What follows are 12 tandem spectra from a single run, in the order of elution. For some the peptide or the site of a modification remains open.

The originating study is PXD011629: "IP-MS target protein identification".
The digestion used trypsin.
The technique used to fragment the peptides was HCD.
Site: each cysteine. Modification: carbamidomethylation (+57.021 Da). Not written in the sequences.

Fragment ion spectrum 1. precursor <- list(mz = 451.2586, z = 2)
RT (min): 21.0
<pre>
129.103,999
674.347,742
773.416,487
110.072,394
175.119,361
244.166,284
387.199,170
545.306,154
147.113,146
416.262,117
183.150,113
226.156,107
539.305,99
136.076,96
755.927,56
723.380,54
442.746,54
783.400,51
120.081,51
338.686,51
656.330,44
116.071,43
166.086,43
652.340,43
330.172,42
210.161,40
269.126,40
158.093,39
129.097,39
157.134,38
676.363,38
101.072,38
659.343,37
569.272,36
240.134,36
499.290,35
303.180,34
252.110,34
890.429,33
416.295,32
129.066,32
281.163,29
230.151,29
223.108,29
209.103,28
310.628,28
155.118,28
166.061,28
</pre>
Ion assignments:
175.119  y1
303.180  y2
416.262  y3
545.306  y4
674.347  y5
773.416  y6
158.093  y1-NH3
210.161  b2-H2O
442.746  parent-NH3++
101.072  immonium Q
Peptide matches: {"KVEELQR": "99%"}
Calculated monoisotopic mass: 900.5029 Da
Cleavages seen: 6 of 6

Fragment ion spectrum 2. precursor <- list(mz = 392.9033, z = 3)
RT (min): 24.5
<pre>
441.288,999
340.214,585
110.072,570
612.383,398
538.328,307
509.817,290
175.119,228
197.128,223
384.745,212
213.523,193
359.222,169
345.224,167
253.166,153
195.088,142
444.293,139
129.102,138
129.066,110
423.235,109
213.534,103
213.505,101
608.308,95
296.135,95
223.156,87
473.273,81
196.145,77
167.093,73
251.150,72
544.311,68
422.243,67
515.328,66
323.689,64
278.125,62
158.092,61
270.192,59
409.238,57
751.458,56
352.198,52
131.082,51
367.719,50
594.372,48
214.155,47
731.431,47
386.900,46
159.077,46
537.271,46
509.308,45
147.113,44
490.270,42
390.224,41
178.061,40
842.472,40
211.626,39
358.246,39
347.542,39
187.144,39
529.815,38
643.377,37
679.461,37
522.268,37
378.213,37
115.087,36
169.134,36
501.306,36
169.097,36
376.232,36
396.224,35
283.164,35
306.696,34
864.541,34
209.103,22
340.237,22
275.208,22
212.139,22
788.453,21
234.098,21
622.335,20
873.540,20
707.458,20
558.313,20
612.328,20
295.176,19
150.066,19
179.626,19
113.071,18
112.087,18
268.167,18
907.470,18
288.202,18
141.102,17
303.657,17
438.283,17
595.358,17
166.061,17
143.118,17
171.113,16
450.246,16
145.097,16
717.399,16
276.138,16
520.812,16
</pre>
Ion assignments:
175.119  y1
288.202  y2
345.224  y3
444.293  y4
515.328  y5
612.383  y6
306.696  y6++
384.745  y7++
441.288  y8++
509.817  y9++
340.214  y9+++
538.328  y10++
359.222  y10+++
159.077  b2
296.135  b3
283.164  b5++
158.092  y1-NH3
270.192  y2-H2O
595.358  y6-NH3
751.458  y7-NH3
376.232  y7-NH3++
864.541  y8-NH3
501.306  y9-NH3++
529.815  y10-NH3++
278.125  b3-H2O
131.082  a2
386.900  parent-H2O+++
141.102  internal PA-CO
143.118  internal AV-CO
167.093  internal GH-CO
169.097  internal PA
171.113  internal AV
195.088  internal GH
223.156  internal HI-CO
251.150  internal HI
268.167  internal PAV
438.283  internal IRPA
110.072  immonium H
112.087  immonium R-NH3
Peptide matches: {"TGHIRPAVGLR": "99%"}
Calculated monoisotopic mass: 1175.6887 Da
Cleavages seen: 10 of 10

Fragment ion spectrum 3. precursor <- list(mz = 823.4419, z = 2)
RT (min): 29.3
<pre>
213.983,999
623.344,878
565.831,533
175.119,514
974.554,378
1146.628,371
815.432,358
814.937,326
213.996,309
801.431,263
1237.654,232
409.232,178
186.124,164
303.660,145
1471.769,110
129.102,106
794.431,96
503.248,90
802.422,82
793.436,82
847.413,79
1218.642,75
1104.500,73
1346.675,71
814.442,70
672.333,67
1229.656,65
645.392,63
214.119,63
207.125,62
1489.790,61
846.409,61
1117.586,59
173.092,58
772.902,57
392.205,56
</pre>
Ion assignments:
175.119  y1
409.232  y3
974.554  y8
565.831  y9++
623.344  y10++
173.092  b2
672.333  b6
1237.654  b11
1471.769  b13
392.205  y3-NH3
814.442  parent-H2O++
814.937  parent-NH3++
815.432  parent-NH3++ isotope
Peptide matches: {"TALDDRPQVLQPHR": "90%"}
Calculated monoisotopic mass: 1644.8696 Da
Cleavages seen: 6 of 13

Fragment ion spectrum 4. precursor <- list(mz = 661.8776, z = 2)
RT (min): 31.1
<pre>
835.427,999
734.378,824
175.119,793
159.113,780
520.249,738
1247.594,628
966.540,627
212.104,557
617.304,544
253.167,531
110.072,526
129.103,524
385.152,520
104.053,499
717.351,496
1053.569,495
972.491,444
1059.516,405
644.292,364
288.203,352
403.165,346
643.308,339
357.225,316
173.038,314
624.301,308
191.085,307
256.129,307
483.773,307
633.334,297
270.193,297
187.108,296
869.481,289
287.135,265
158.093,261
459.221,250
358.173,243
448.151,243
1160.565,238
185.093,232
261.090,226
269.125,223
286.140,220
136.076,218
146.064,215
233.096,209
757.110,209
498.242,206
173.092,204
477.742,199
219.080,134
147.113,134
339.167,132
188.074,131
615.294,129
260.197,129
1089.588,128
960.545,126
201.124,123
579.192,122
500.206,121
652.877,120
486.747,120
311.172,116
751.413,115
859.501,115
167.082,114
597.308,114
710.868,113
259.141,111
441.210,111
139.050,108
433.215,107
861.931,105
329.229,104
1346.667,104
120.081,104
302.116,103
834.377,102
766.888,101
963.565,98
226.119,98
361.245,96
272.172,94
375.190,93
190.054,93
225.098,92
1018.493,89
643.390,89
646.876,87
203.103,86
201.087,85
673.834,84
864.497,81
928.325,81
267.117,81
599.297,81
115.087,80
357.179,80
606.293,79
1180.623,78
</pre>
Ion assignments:
175.119  y1
643.390  y6
869.481  y8
966.540  y9
483.773  y9++
1053.569  y10
270.193  b2
357.225  b3
751.413  b7
864.497  b8
963.565  b9
158.093  y1-NH3
253.167  b2-NH3
734.378  b7-NH3
329.229  a3
652.877  parent-H2O++
Peptide matches: {"LRSPPEALVQGR": "99%"}
Calculated monoisotopic mass: 1321.7466 Da
Cleavages seen: 8 of 11

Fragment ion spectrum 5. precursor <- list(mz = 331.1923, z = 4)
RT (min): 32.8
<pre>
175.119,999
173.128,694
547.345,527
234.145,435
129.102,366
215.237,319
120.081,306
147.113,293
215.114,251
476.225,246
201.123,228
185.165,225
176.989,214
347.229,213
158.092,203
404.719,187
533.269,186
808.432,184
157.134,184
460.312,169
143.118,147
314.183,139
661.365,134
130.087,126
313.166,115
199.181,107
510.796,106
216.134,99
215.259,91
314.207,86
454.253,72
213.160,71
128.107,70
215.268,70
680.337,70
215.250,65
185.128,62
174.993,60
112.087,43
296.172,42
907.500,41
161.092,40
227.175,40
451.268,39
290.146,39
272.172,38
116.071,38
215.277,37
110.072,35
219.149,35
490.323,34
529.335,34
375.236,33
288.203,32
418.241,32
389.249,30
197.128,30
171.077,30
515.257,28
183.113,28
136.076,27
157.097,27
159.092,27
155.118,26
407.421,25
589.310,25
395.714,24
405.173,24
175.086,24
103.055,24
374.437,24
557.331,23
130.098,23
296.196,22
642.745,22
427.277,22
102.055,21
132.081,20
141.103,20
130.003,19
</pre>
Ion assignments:
147.113  y1
418.241  y3
533.269  y4
661.365  y5
808.432  y6
404.719  y6++
907.500  y7
454.253  y7++
510.796  y8++
129.102  y1-H2O
130.087  y1-NH3
515.257  y4-H2O
395.714  y6-H2O++
171.077  b2-H2O
161.092  a2
112.087  immonium R-NH3
120.081  immonium F
Peptide matches: {"TSILVFKDRDK": "99%"}
Calculated monoisotopic mass: 1320.7402 Da
Cleavages seen: 7 of 10

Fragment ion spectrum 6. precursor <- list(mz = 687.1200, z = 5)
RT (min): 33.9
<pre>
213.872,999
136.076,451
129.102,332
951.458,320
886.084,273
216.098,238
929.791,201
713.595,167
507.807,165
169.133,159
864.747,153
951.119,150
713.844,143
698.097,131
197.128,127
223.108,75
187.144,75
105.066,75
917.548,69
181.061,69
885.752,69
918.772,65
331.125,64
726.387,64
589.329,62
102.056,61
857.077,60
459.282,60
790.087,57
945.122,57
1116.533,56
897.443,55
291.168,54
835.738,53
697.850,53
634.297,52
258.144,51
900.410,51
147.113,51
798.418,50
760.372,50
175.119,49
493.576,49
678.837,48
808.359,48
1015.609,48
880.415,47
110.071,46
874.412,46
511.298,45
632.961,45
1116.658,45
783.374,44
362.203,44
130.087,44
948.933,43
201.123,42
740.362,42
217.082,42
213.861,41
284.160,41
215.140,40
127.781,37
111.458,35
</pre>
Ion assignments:
147.113  y1
291.168  y3
362.203  y4
589.329  y6
726.387  y7
493.576  y14+++
783.374  y15++
900.410  y17++
948.933  y18++
632.961  y18+++
885.752  y25+++
918.772  y26+++
951.119  y27+++
216.098  b2
331.125  b3
129.102  y1-H2O
130.087  y1-NH3
284.160  internal PVS
110.071  immonium H
136.076  immonium Y
951.458  y27+++ isotope
Peptide matches: {"SQDSYPVSPRPFSSPSM[Oxidation]SPSHGM[Oxidation]NIHNLASGK": "90%"}
Calculated monoisotopic mass: 3430.5670 Da
Cleavages seen: 14 of 31

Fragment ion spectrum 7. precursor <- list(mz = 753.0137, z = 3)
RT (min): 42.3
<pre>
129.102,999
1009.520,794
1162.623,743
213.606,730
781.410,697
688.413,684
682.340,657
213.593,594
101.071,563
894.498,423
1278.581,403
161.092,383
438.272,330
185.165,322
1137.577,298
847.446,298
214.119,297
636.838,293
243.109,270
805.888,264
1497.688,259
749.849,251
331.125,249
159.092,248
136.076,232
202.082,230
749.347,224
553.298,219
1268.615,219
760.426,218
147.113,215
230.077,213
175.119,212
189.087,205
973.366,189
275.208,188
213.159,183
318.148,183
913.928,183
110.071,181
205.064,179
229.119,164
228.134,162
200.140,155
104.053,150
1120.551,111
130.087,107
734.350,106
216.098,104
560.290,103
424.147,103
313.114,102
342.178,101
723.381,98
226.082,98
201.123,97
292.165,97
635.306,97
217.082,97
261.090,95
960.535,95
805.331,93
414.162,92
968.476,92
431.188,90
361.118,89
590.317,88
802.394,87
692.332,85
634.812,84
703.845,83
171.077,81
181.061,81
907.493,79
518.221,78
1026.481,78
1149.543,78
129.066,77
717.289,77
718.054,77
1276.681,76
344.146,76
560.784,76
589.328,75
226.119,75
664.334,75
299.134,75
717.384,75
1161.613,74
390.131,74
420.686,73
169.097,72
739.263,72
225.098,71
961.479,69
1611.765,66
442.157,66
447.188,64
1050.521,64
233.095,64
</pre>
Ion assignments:
147.113  y1
275.208  y2
438.272  y3
553.298  y4
682.340  y5
781.410  y6
894.498  y7
1009.520  y8
1137.577  y9
1268.615  y10
634.812  y10++
189.087  b2
431.188  b4
518.221  b5
129.102  y1-H2O
130.087  y1-NH3
664.334  y5-H2O
1120.551  y9-NH3
560.290  y9-H2O++
560.784  y9-NH3++
171.077  b2-H2O
299.134  b3-H2O
414.162  b4-NH3
161.092  a2
313.114  internal NSE-H2O
331.125  internal NSE
342.178  internal LNN
344.146  internal VED
101.071  immonium Q
104.053  immonium M
136.076  immonium Y
Peptide matches: {"TSQNSELNNMQDLVEDYKK at M+1": "90%"}
Calculated monoisotopic mass: 2255.0376 Da
Cleavages seen: 13 of 18

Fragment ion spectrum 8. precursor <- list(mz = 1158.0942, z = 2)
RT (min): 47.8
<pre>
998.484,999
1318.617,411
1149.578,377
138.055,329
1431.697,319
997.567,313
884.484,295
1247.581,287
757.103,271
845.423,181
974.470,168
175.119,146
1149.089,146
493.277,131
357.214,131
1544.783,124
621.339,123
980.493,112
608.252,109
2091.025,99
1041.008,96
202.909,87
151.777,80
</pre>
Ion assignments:
493.277  y4
621.339  y5
845.423  y7
974.470  y8
1247.581  y10
1318.617  y11
1431.697  y12
1544.783  y13
357.214  b3
884.484  b8
997.567  b9
1041.008  b18-NH3++
1149.089  parent-H2O++
1149.578  parent-NH3++
Peptide matches: {"KIDGQQTIIACIESHQFQAK": "90%"}
Calculated monoisotopic mass: 2314.1740 Da
Cleavages seen: 9 of 19

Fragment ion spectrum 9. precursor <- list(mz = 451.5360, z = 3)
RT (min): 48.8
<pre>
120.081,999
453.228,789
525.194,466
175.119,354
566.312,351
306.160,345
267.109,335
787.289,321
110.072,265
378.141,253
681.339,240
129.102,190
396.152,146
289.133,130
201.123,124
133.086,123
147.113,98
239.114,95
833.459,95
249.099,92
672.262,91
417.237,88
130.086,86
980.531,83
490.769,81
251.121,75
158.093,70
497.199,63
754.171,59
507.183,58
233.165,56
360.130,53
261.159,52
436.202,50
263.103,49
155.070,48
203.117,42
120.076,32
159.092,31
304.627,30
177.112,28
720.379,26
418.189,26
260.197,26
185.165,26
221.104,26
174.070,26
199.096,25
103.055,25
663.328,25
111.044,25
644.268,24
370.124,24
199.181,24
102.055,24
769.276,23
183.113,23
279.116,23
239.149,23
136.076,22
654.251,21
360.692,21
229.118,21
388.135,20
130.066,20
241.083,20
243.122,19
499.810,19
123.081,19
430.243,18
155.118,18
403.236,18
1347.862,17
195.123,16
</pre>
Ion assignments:
175.119  y1
306.160  y2
453.228  y3
566.312  y4
681.339  y5
267.109  b2
396.152  b3
525.194  b4
263.103  b4++
672.262  b5
787.289  b6
158.093  y1-NH3
289.133  y2-NH3
436.202  y3-NH3
663.328  y5-H2O
249.099  b2-H2O
378.141  b3-H2O
507.183  b4-H2O
654.251  b5-H2O
769.276  b6-H2O
239.114  a2
497.199  a4
644.268  a5
201.123  internal DL-CO
229.118  internal DL
233.165  internal LF-CO
251.121  internal FM-CO
261.159  internal LF
279.116  internal FM
370.124  internal EEE-H2O
388.135  internal EEE
102.055  immonium E
110.072  immonium H
120.081  immonium F
Peptide matches: {"HEEEFDLFMR": "99%"}
Calculated monoisotopic mass: 1351.5867 Da
Cleavages seen: 8 of 9

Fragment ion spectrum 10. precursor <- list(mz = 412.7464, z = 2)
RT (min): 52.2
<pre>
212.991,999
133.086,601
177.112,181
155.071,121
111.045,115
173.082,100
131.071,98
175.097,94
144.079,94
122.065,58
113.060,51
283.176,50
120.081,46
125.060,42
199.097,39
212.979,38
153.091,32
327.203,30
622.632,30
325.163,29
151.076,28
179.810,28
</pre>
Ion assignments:
283.176  b3
Peptide matches: {"GKPGPRGR": "60%"}

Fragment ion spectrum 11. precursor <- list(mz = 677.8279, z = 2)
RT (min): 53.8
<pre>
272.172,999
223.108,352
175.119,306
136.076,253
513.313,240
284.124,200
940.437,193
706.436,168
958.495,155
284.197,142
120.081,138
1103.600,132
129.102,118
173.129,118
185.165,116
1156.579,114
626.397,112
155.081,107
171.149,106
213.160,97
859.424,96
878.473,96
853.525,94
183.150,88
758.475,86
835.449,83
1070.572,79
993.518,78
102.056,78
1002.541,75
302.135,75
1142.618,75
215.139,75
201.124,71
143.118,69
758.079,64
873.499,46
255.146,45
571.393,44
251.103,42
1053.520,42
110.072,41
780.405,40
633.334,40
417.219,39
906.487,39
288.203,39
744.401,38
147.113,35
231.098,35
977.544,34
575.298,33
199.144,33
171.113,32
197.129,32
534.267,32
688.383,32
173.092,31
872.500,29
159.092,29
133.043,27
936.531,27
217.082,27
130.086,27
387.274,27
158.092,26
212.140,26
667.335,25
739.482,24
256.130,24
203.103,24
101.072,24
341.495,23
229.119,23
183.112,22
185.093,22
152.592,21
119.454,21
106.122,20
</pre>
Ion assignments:
175.119  y1
272.172  y2
534.267  y4
633.334  y5
780.405  y6
940.437  y7
1053.520  y8
173.092  b2
302.135  b3
158.092  y1-NH3
255.146  y2-NH3
155.081  b2-H2O
284.124  b3-H2O
102.056  immonium E
120.081  immonium F
133.043  immonium C(cam)
Peptide matches: {"ATEICFVFDPR": "99%"}
Calculated monoisotopic mass: 1353.6387 Da
Cleavages seen: 8 of 10
Probable second peptide in the scan: LVAIVDVIDQNR (2+, m/z 677.89): b2 213.160, b3 284.197, y3 417.219, y6 744.401, y7 859.424, y8 958.495, y10 1142.618

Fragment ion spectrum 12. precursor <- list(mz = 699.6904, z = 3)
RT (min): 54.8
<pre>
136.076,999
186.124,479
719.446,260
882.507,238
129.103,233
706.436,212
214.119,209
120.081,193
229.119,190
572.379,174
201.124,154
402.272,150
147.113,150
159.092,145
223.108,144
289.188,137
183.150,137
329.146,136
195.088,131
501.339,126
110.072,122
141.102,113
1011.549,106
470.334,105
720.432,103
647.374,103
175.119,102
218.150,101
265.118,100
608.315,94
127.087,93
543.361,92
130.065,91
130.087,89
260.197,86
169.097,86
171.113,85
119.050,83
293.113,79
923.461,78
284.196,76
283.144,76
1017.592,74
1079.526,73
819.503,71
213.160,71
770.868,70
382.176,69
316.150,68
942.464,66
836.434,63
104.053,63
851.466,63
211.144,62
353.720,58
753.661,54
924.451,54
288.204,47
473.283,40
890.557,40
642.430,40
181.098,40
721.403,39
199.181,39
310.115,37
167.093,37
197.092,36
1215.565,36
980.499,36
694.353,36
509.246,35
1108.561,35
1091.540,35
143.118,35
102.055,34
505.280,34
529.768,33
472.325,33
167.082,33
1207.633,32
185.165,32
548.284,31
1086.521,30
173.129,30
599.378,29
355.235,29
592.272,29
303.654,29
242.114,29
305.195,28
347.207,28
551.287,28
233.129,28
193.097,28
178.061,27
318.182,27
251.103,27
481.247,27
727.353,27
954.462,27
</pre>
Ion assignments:
147.113  y1
218.150  y2
289.188  y3
402.272  y4
501.339  y5
572.379  y6
719.446  y7
882.507  y8
1011.549  y9
195.088  b2
310.115  b3
509.246  b5
608.315  b6
721.403  b7
836.434  b8
923.461  b9
1086.521  b10
1215.565  b11
129.103  y1-H2O
130.087  y1-NH3
201.124  y2-NH3
167.093  a2
284.196  internal AVL
316.150  internal LDS
318.182  internal FAV
355.235  internal AVLA
382.176  internal YFA
481.247  internal YFAV
102.055  immonium E
110.072  immonium H
120.081  immonium F
136.076  immonium Y
Peptide matches: {"GHDKAVLDSYEYFAVLAAK": "99%"}
Calculated monoisotopic mass: 2096.0579 Da
Cleavages seen: 16 of 18